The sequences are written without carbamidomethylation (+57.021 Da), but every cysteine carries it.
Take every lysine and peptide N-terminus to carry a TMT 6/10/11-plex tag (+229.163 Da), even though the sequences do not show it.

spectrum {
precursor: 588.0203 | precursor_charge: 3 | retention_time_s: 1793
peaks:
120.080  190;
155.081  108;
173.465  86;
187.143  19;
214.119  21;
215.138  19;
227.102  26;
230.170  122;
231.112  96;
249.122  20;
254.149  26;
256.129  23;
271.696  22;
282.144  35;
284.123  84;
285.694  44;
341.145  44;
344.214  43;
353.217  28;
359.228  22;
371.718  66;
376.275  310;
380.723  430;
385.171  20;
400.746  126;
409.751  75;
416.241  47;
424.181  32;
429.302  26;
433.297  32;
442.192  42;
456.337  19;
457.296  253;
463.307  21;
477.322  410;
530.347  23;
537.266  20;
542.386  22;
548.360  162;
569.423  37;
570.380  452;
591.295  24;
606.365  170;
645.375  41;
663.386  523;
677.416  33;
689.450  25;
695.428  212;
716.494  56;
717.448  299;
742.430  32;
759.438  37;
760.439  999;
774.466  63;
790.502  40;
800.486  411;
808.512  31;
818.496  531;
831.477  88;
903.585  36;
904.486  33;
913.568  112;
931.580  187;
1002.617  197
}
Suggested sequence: NLIFTLAPGETK 0.99
Mods: only the fixed ones
Formula: C76[13C]8H138N16[15N]2O22
Theoretical neutral mass: 1761.0442 Da
Error: -2.9 ppm
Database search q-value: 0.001
Observed mass: 1761.039 Da
Specificity: one end was not made by the enzyme
Stretches of unproven order: none
Peak assignments: 120.080 F immonium, 155.081 PG internal, 187.143 TL-CO internal, 215.138 TL internal, 230.170 intact tag, 231.112 FT-H2O internal, 249.122 FT internal, 284.123 PGE internal, 344.214 b1, 371.718 y5-H2O++, 376.275 y1, 380.723 y5++, 385.171 PGET internal, 416.241 y6++, 429.302 a2, 457.296 b2, 477.322 y2, 542.386 a3, 570.380 b3, 606.365 y3, 645.375 y4-H2O, 663.386 y4, 689.450 a4, 717.448 b4, 742.430 y5-H2O, 760.439 y5, 790.502 a5, 800.486 b5-H2O, 818.496 b5, 831.477 y6, 903.585 a6, 913.568 b6-H2O, 931.580 b6, 1002.617 b7

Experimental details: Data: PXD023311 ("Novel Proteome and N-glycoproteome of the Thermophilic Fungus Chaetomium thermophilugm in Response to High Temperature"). The sample material stems from Thermochaetoides thermophila. Sample conditions: strain: CGMCC 3.17990; material: mycelium; medium: CCM medium; time: 3 days growth; temperature: 30, 50 and 55 °C mixed in one TMT set; fraction: 1. Cleaved with trypsin. How were the spectra acquired? On Q Exactive Plus, using HCD.